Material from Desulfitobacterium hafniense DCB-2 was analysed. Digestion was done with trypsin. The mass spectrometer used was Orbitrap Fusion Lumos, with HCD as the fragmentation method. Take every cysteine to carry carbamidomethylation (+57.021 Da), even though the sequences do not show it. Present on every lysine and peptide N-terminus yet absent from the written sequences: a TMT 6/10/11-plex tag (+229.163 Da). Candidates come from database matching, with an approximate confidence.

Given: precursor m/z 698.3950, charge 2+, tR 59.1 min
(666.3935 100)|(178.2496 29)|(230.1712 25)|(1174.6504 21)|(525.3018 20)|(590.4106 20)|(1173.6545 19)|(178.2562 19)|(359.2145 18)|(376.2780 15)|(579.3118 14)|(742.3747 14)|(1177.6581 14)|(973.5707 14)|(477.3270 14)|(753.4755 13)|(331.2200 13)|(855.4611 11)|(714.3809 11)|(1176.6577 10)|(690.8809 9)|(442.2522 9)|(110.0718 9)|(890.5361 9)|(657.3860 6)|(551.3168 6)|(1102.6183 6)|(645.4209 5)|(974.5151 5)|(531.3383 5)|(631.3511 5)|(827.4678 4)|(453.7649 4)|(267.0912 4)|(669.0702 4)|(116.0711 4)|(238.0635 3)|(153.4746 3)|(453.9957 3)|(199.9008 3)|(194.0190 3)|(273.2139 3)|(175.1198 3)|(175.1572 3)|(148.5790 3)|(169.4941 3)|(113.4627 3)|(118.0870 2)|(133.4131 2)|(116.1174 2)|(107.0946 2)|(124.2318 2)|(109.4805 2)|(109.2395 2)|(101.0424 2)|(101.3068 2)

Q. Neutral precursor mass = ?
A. 1394.775 Da, calculated as (m/z − 1.00728) × 2.

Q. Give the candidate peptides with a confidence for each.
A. EM(+15.99)HYLTK (prob. 99%)

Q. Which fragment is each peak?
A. 110.07 is immonium H; 230.17 is whole tag; 331.22 is a1; 359.21 is b1; 376.28 is y1; 442.25 is b2-CH4SO; 477.33 is y2; 579.31 is b3-CH4SO; 590.41 is y3; 666.39 is prec-CH4SO²⁺; 742.37 is b4-CH4SO; 753.48 is y4; 855.46 is b5-CH4SO; 890.54 is y5; 973.57 is y6-CH4SO

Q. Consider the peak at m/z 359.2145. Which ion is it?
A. Ion: b1. m/z: 359.2145. Corresponds to the first residue (E), charge 1+.

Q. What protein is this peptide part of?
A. VWA containing CoxE family protein (Dhaf_4081, B8FT74), residues 198 to 204.

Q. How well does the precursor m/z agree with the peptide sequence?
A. The expected m/z is 698.3890, making the error +8.6 ppm.